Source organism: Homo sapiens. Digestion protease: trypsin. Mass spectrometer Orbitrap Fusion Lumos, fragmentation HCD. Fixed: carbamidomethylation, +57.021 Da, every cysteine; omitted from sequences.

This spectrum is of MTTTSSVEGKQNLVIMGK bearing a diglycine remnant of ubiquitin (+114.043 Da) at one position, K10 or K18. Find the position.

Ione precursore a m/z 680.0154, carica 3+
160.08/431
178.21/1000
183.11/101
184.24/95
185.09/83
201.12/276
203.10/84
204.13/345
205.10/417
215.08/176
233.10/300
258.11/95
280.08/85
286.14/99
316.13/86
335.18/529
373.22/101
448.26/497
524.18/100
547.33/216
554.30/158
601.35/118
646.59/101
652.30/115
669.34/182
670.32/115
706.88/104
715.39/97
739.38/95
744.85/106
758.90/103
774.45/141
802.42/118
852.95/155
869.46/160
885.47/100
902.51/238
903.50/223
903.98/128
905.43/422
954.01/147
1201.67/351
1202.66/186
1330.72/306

K10 fits y2 at 204.13, y3 at 335.18 and y4 at 448.26; the alternative, K18, fails to. Assigned site K10: MTTTSSVEGK(gg)QNLVIMGK.

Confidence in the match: 0.99
Fragment matches: [(185.09, "int. TT-H2O"), (203.10, "int. TT"), (204.13, "y2"), (205.10, "a2"), (215.08, "b2-H2O"), (233.10, "b2"), (286.14, "int. VEG"), (316.13, "b3-H2O"), (335.18, "y3"), (448.26, "y4"), (547.33, "y5"), (601.35, "y10++"), (706.88, "y12-NH3++"), (715.39, "y12++"), (758.90, "y13++"), (774.45, "y7"), (802.42, "y14++"), (852.95, "y15++"), (885.47, "y8-NH3"), (902.51, "y8"), (954.01, "y17++"), (1201.67, "y10"), (1330.72, "y11")]